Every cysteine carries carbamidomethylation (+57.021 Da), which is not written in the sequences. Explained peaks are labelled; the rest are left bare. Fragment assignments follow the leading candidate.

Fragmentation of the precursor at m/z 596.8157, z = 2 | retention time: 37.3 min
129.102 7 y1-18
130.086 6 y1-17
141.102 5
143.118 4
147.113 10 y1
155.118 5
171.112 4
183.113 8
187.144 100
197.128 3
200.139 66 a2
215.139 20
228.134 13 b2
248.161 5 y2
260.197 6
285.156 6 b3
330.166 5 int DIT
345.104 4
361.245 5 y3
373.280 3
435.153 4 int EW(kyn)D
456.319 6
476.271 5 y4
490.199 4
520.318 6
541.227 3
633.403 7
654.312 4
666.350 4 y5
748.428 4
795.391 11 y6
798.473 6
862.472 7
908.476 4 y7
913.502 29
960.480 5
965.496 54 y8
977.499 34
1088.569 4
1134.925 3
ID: NIGLEW(kyn)DITK, probability 0.90
Mods: oxidation to kynurenine on W6; Formula: C53H85N13O18; Precursor error: +2.8 ppm; Observed mass: 1191.617 Da

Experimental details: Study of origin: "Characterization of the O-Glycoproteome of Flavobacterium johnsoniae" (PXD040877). The sample originates from Flavobacterium johnsoniae UW101. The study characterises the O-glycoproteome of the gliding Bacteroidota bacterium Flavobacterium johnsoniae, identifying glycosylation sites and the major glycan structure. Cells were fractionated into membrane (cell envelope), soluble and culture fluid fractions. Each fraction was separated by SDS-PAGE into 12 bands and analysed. Sample conditions: strain: UW101; extract: SDS-PAGE gel bands, trypsin digest. The sample was digested using trypsin. Recorded on Orbitrap Fusion Lumos.